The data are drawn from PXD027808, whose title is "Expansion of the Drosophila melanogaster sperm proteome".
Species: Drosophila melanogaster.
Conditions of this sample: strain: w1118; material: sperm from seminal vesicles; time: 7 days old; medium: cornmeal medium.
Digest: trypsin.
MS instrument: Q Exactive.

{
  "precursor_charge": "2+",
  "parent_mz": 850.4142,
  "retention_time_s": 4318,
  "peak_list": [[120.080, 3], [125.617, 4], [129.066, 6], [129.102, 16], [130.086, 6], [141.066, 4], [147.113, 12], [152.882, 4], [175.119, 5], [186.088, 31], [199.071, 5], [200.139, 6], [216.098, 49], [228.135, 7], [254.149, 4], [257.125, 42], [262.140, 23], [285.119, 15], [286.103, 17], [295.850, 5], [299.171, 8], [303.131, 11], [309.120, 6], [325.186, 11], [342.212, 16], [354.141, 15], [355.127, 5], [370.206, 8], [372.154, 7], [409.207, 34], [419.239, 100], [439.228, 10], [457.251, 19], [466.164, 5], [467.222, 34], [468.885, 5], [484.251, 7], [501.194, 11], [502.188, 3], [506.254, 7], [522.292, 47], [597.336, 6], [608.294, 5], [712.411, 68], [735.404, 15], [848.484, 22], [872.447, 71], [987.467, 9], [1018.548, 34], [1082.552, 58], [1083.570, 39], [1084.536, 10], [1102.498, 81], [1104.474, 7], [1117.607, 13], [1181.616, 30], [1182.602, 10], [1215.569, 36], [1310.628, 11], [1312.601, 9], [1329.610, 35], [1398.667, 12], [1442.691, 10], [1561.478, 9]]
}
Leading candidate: TNSSEVSM(+15.99)LNVLFDK, almost certain, 99%
Theoretical neutral mass: 1698.8135 Da
Mass error: +0.2 ppm
Explained intensity: 31%
Bond coverage: 10 of 14
Protein match: Male fertility factor kl5 (kl-5, Q5LJN5)
Neutral mass: 1698.814 Da
Order not shown by the fragments: T1-N2, S4-E5, S7-M8, N10-V11
Peak annotations: 120.080 = imm. F, 129.102 = y1-18, 130.086 = y1-17, 147.113 = y1, 199.071 = b2-17, 216.098 = b2, 262.140 = y2, 285.119 = b3-18, 286.103 = b3-17, 303.131 = b3, 372.154 = b4-18, 409.207 = y3, 501.194 = b5-18, 522.292 = y4, 735.404 = y6, 848.484 = y7, 1082.552 = y9, 1181.616 = y10